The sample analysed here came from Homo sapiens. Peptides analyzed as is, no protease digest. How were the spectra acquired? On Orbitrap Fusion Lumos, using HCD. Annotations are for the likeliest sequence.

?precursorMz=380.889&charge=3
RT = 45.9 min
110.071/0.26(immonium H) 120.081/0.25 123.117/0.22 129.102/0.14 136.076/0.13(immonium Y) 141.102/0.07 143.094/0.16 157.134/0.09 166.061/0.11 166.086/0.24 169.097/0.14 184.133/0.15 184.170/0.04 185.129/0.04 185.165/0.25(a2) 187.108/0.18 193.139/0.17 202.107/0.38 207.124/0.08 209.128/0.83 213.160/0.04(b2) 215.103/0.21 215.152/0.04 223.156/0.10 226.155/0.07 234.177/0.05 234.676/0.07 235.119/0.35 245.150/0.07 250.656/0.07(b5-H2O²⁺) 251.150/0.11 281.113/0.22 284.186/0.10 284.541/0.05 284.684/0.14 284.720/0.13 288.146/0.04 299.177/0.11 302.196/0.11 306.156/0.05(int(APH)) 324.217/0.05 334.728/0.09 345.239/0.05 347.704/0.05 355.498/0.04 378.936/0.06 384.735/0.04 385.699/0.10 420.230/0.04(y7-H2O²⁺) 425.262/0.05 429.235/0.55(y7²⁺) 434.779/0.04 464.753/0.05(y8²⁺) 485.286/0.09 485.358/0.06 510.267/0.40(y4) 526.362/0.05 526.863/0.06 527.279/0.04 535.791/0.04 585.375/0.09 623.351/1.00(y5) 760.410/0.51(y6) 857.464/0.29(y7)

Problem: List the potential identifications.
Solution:
- VLAPHLTRAY: secure